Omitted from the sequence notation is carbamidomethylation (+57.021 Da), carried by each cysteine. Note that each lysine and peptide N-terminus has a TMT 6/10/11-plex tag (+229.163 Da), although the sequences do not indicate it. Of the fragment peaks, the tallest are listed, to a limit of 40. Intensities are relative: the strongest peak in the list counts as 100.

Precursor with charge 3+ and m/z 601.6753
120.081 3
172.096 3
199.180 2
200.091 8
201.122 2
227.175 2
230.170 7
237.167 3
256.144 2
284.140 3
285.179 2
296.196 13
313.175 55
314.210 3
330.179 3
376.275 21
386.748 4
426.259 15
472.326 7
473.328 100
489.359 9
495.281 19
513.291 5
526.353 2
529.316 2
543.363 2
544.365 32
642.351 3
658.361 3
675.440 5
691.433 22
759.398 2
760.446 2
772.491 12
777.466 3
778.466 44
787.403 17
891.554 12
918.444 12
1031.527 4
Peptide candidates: {"EGLEEMLPWLK": 0.99}
PTMs: only the fixed ones; Precursor error: -0.7 ppm; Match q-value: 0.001
Labelled peaks: 376.275 [y(1)], 489.359 [y(2)], 675.440 [y(3)], 772.491 [y(4)], 386.748 [y(4)(2+)], 529.316 [b(3)], 658.361 [b(4)], 787.403 [b(5)], 918.444 [b(6)], 1031.527 [b(7)], 230.170 [cleaved tag]

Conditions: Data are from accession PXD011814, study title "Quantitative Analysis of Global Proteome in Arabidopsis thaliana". The material is from Arabidopsis thaliana. Sample details: material: seedling. Protease used: trypsin. Instrument and fragmentation method: Q Exactive, HCD.